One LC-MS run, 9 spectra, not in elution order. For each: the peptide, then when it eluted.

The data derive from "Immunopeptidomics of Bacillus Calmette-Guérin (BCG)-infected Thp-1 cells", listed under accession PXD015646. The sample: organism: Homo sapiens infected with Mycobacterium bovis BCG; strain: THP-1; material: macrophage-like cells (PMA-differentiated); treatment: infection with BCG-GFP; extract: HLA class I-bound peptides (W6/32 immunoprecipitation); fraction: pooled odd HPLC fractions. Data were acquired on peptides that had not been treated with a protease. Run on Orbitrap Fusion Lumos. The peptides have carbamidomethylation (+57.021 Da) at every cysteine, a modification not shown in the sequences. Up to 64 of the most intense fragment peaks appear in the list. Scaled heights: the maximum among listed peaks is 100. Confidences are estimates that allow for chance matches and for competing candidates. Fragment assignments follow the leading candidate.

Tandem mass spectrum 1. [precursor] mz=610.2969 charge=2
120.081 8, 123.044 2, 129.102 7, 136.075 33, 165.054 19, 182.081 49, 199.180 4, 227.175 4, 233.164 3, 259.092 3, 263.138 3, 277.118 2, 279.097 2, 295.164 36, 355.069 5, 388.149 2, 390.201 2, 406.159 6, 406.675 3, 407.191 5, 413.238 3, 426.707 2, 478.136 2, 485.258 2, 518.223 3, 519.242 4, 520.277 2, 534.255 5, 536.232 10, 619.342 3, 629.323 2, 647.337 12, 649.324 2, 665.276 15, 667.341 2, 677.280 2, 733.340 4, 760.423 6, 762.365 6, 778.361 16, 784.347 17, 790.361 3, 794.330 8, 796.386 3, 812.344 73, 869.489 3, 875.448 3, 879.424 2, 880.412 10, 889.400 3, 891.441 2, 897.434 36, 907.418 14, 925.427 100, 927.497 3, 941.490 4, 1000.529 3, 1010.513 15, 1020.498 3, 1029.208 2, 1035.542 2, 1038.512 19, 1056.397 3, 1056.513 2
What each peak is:
- 182.08: y1 +Y
- 295.16: y2 +L
- 941.49: y7
- 1056.51: y8 +D
- 279.10: b2 +YD
- 407.19: b3 +K
- 536.23: b4 +E
- 665.28: b5 +E
- 812.34: b6 +F
- 406.68: b6++
- 925.43: b7 +I
- 1038.51: b8 +L
- 518.22: b4-H2O
- 794.33: b6-H2O
- 907.42: b7-H2O
- 1020.50: b8-H2O
- 784.35: a6
- 897.43: a7
- 1010.51: a8
- 199.18: IL-CO internal
- 227.18: IL internal
- 259.09: EE internal
- 277.12: EF internal
- 388.15: EEF-H2O internal
- 390.20: EFI internal
- 406.16: EEF internal
- 519.24: EEFI internal
- 534.26: KEEF internal
- 120.08: Imm-F
- 136.08: Imm-Y
Possible sequences:
1. YDKEEFILY (prob. 99%)
RT: 71.1 min

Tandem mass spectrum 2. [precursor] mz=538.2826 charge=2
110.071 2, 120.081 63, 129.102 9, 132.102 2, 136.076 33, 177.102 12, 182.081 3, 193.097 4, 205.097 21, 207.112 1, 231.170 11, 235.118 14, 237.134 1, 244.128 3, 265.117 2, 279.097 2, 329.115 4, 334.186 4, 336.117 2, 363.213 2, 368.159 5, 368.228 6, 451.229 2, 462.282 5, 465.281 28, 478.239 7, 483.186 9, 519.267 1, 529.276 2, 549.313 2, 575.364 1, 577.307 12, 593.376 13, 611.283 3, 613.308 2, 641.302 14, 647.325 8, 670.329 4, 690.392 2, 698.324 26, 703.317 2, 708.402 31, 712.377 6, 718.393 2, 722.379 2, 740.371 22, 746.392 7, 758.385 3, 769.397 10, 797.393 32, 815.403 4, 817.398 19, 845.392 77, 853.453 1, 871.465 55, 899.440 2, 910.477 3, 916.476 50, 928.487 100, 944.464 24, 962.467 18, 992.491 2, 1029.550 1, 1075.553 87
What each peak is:
- 132.10: y1 +L
- 231.17: y2 +V
- 368.23: y3 +H
- 465.28: y4 +P
- 593.38: y5 +K
- 708.40: y6 +D
- 871.47: y7 +Y
- 928.49: y8 +G
- 205.10: b2 +FG
- 368.16: b3 +Y
- 483.19: b4 +D
- 611.28: b5 +K
- 845.39: b7 +PH
- 944.46: b8 +V
- 690.39: y6-H2O
- 853.45: y7-H2O
- 910.48: y8-H2O
- 177.10: a2
- 817.40: a7
- 529.28: precursor-H2O++
- 1075.55: precursor
- 235.12: PH internal
- 237.13: HV internal
- 244.13: DK internal
- 279.10: YD internal
- 334.19: PHV internal
- 336.12: GYD internal
- 363.21: KPH internal
- 462.28: KPHV internal
- 478.24: DKPH internal
- 110.07: Imm-H
- 120.08: Imm-F
- 136.08: Imm-Y
Possible sequences:
1. FGYDKPHVL (prob. 99%)
RT: 45.1 min

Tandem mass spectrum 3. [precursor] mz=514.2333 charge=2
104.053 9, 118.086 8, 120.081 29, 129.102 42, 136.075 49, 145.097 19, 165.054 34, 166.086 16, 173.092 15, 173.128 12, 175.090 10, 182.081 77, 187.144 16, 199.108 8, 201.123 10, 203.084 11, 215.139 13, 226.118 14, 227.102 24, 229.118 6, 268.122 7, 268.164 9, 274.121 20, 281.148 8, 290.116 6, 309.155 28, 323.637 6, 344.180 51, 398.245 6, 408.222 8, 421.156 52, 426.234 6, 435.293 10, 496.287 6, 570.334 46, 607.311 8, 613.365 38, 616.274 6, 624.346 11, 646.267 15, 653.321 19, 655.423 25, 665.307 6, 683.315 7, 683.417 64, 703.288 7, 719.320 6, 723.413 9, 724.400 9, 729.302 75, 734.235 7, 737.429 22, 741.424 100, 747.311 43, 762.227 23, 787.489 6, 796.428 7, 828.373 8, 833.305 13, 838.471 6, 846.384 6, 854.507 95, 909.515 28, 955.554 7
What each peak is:
- 182.08: y1 +Y
- 281.15: y2 +V
- 607.31: y5 +PQT
- 203.08: b2 +MA
- 274.12: b3 +A
- 421.16: b4 +M[Oxidation]
- 646.27: b6 +PQ
- 747.31: b7 +T
- 846.38: b8 +V
- 683.32: b7-CH4SO
- 729.30: b7-H2O
- 828.37: b8-H2O
- 175.09: a2
- 719.32: a7
- 290.12: AAM[Oxidation] internal
- 426.23: PQTV internal
- 104.05: Imm-M
- 136.08: Imm-Y
Possible sequences:
1. MAAM[Oxidation]PQTVY (prob. 98%)
Likely interfering peptide: ATIQRIPEV (2+, m/z 513.80): y1 118.09, b2 173.09, y3 344.18, b5 570.33, y5 613.37, b6 683.42, y6 741.42, y7 854.51, b8 909.52, y8 955.55
RT: 50.5 min

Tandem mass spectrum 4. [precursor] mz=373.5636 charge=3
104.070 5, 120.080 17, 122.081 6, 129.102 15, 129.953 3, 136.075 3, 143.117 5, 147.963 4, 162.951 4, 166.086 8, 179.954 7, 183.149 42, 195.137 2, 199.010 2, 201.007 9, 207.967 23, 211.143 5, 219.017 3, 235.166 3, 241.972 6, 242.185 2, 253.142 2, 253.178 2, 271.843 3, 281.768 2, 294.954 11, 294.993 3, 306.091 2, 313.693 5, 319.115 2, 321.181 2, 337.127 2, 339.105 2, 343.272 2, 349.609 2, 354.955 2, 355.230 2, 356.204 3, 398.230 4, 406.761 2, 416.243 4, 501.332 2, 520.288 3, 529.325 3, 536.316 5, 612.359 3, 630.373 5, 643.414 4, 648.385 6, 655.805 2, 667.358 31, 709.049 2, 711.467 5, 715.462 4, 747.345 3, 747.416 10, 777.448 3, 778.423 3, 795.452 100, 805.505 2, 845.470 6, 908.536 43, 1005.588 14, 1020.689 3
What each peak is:
- 166.09: y1 +F
- 536.32: y4 +RIT
- 667.36: y5 +M
- 795.45: y6 +K
- 398.23: y6++
- 908.54: y7 +I
- 1005.59: y8 +P
- 211.14: b2 +LP
- 777.45: y6-H2O
- 778.42: y6-NH3
- 183.15: a2
- 242.19: IK internal
- 416.24: KMR internal
- 529.33: IKMR internal
- 120.08: Imm-F
Possible sequences:
1. LPIKMRITF (prob. 99%)
RT: 62.0 min

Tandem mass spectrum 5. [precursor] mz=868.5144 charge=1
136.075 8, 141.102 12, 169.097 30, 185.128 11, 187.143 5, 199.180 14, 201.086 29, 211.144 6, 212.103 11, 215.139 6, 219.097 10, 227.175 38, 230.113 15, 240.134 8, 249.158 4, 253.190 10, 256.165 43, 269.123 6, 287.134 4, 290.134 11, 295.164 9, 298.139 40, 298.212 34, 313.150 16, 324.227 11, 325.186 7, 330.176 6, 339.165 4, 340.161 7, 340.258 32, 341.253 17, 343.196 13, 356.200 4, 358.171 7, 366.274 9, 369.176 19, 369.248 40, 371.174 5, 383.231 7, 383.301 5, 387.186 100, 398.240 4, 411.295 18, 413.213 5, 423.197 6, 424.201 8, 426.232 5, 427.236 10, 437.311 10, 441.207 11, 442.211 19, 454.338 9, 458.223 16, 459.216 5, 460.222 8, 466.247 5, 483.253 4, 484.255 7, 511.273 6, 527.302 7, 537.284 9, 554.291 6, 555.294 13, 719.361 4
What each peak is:
- 219.10: y2 +AE
- 290.13: y3 +A
- 387.19: y4 +P
- 185.13: b2 +AL
- 298.21: b3 +L
- 369.25: b4 +A
- 201.09: y2-H2O
- 369.18: y4-H2O
- 341.25: a4
- 240.13: PAA internal
- 411.30: LLAL internal
Possible sequences:
1. ALLALPAAE (prob. 99%)
RT: 70.2 min

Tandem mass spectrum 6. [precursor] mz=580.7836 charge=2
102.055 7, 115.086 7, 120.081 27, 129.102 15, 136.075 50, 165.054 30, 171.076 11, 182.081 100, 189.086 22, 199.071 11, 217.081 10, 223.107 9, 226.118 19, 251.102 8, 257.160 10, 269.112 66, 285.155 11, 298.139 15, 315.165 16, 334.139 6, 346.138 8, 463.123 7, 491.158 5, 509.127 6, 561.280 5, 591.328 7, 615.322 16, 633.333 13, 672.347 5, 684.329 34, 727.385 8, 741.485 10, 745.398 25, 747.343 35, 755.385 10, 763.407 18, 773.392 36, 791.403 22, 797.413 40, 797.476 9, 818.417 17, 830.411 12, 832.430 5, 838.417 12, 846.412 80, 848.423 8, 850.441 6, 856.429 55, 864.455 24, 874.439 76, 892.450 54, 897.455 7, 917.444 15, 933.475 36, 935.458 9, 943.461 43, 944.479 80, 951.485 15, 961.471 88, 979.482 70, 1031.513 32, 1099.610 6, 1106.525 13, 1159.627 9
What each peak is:
- 182.08: y1 +Y
- 269.11: y2 +S
- 684.33: y6
- 797.41: y7 +L
- 944.48: y8 +F
- 1031.51: y9 +S
- 217.08: b2 +ES
- 633.33: b5 +FLR
- 791.40: b7 +GT
- 892.45: b8 +T
- 979.48: b9 +S
- 251.10: y2-H2O
- 199.07: b2-H2O
- 346.14: b3-H2O
- 615.32: b5-H2O
- 672.35: b6-H2O
- 773.39: b7-H2O
- 874.44: b8-H2O
- 961.47: b9-H2O
- 102.06: a1
- 189.09: a2
- 763.41: a7
- 864.46: a8
- 951.49: a9
- 120.08: Imm-F
- 136.08: Imm-Y
Possible sequences:
1. ESFLRGTTSY (prob. 99%)
RT: 51.8 min

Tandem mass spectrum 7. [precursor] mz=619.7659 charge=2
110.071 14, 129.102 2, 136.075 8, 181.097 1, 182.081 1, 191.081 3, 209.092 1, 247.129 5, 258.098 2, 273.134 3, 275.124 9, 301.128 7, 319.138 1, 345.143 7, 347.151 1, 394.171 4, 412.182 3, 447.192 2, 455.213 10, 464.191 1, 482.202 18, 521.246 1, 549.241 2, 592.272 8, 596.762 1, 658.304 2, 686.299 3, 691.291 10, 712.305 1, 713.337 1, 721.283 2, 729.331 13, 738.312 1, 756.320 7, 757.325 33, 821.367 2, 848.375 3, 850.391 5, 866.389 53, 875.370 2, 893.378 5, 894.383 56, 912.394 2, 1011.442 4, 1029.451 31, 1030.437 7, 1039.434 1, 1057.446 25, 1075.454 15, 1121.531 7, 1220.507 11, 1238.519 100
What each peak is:
- 182.08: y1 +Y
- 345.14: y2 +Y
- 482.20: y3 +H
- 756.32: y5 +HH
- 893.38: y6 +H
- 447.19: y6++
- 1030.44: y7 +H
- 209.09: b2 +[Gln->pyro-Glu]-QP
- 757.33: b6
- 894.38: b7 +H
- 1057.45: b8 +Y
- 464.19: y3-H2O
- 191.08: b2-H2O
- 1039.43: b8-H2O
- 181.10: a2
- 729.33: a6
- 866.39: a7
- 1029.45: a8
- 1238.52: precursor
- 412.18: HHH internal
- 549.24: HHHH internal
- 110.07: Imm-H
- 136.08: Imm-Y
Possible sequences:
1. [Gln->pyro-Glu]-QPHHHHHYY (prob. 99%)
RT: 23.5 min

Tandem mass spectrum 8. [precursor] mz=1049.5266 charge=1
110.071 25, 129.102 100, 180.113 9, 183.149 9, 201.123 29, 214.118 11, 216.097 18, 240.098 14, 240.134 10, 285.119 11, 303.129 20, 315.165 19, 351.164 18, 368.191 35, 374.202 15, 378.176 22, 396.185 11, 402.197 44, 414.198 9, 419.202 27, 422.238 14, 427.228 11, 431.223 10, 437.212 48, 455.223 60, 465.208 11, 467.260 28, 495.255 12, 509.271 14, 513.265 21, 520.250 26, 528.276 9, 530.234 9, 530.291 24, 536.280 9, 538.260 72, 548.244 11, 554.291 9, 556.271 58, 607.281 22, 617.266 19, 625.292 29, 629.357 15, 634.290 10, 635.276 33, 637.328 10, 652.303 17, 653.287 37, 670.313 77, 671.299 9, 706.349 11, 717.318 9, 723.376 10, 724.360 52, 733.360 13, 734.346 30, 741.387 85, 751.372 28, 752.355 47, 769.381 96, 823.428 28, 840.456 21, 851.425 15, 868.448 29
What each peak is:
- 240.10: b2 +[Gln->pyro-Glu]-QQ
- 368.19: b3 +K
- 455.22: b4 +S
- 556.27: b5 +T
- 670.31: b6 +N
- 769.38: b7 +V
- 868.45: b8 +V
- 437.21: b4-H2O
- 538.26: b5-H2O
- 652.30: b6-H2O
- 653.29: b6-NH3
- 751.37: b7-H2O
- 752.36: b7-NH3
- 851.43: b8-NH3
- 427.23: a4
- 528.28: a5
- 741.39: a7
- 840.46: a8
- 285.12: STN-H2O internal
- 303.13: STN internal
- 315.17: TNV internal
- 402.20: STNV internal
- 431.22: KSTN internal
Possible sequences:
1. [Gln->pyro-Glu]-QQKSTNVVY (prob. 99%)
RT: 45.7 min

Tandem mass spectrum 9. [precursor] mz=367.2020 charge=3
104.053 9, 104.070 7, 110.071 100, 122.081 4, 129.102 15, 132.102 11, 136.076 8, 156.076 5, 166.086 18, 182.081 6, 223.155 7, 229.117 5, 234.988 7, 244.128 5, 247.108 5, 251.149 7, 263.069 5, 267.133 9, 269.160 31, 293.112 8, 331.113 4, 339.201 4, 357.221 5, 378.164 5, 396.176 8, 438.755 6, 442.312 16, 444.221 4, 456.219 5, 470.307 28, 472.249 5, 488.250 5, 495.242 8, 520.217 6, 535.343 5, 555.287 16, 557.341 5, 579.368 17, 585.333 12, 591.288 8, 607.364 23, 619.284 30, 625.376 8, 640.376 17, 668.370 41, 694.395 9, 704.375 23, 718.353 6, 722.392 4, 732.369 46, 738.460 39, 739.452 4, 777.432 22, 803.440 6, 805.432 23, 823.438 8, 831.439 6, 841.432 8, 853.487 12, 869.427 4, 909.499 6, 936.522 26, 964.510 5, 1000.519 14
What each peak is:
- 132.10: y1 +I
- 269.16: y2 +H
- 738.46: y6
- 853.49: y7 +D
- 1000.52: y8 +M[Oxidation]
- 247.11: b2 +VM[Oxidation]
- 619.28: b5 +DTR
- 718.35: b6 +V
- 831.44: b7 +I
- 251.15: y2-H2O
- 936.52: y8-CH4SO
- 555.29: b5-CH4SO
- 591.29: a5
- 803.44: a7
- 357.22: TRV internal
- 470.31: TRVI internal
- 472.25: DTRV internal
- 520.22: M[Oxidation]DTR internal
- 104.05: Imm-M
- 110.07: Imm-H
Possible sequences:
1. VM[Oxidation]DTRVIHI (prob. 99%)
RT: 41.3 min